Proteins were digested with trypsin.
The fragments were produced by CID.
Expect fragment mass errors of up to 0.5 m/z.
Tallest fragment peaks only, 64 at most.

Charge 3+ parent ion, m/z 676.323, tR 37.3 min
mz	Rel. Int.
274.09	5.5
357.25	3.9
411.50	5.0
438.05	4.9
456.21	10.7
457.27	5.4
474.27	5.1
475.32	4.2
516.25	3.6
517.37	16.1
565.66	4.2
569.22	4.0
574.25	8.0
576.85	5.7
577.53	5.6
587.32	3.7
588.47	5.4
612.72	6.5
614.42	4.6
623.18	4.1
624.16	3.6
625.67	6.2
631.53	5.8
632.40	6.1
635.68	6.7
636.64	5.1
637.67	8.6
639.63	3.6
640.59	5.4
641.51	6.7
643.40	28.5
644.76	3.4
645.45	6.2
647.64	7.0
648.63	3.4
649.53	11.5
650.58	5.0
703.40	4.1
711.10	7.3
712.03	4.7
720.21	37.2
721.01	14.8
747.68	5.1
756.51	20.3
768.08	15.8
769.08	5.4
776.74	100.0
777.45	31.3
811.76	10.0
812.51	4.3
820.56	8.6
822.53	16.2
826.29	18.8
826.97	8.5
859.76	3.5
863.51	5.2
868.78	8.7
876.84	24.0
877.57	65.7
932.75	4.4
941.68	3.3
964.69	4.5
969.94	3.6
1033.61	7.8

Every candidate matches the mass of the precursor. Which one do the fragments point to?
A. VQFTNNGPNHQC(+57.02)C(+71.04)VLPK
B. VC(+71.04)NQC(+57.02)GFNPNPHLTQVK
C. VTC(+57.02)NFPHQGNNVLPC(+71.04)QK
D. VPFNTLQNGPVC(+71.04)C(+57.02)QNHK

B, peptide VC(+71.04)NQC(+57.02)GFNPNPHLTQVK. b and y ions matched: 5 for A, 17 for B, 7 for C and 2 for D.

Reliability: very likely
Peak labels:
- 274.09: b_2
- 357.25: y_3-NH3
- 516.25: b_4
- 517.37: y_9 2+
- 574.25: y_10 2+
- 588.47: y_5
- 720.21: b_12 2+
- 756.51: y_13 2+
- 768.08: b_13-H2O 2+
- 776.74: b_13 2+
- 820.56: y_14 2+
- 822.53: y_7
- 877.57: y_15 2+
- 964.69: y_16 2+
- 1033.61: y_9